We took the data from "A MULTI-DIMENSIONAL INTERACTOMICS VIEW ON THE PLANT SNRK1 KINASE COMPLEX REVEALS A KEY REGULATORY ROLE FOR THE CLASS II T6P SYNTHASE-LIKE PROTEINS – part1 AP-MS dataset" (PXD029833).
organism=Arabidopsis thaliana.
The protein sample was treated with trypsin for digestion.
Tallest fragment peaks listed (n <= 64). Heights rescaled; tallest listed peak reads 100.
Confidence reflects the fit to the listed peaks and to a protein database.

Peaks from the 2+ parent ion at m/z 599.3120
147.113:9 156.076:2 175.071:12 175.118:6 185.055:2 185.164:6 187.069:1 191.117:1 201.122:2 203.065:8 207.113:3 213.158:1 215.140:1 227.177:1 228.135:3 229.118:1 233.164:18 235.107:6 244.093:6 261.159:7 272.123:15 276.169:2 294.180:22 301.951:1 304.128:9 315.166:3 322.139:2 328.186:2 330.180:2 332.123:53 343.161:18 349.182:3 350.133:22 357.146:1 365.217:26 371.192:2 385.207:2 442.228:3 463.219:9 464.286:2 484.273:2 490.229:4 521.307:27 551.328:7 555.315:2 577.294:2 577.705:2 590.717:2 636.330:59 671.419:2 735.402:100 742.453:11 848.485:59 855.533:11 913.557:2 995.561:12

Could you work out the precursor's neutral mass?
Using (m/z − 1.00728) × 2, the mass is 1196.609 Da.

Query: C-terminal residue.
K (lysine).

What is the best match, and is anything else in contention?
DSFLVDGVAFK (confidence 0.99)

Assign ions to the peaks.
mz,ion
147.113,y1
175.071,a2
185.055,b2-H2O
185.164,internal LV-CO
203.065,b2
207.113,internal SF-CO
213.158,internal LV
228.135,internal GVA
235.107,internal SF
261.159,y5^2
272.123,internal VDG
276.169,y2-H2O
294.180,y2
322.139,a3
328.186,internal LVD
332.123,b3-H2O
350.133,b3
365.217,y3
371.192,internal VDGV
385.207,internal LVDG
463.219,b4
464.286,y4
521.307,y5
636.330,y6
735.402,y7
848.485,y8
995.561,y9
Probable second peptide in the scan: DAGVIAGLNVLR [z=2] - y1 175.118, b2 187.069, b3 244.093, b4 343.161, y6 671.419, y7 742.453, y8 855.533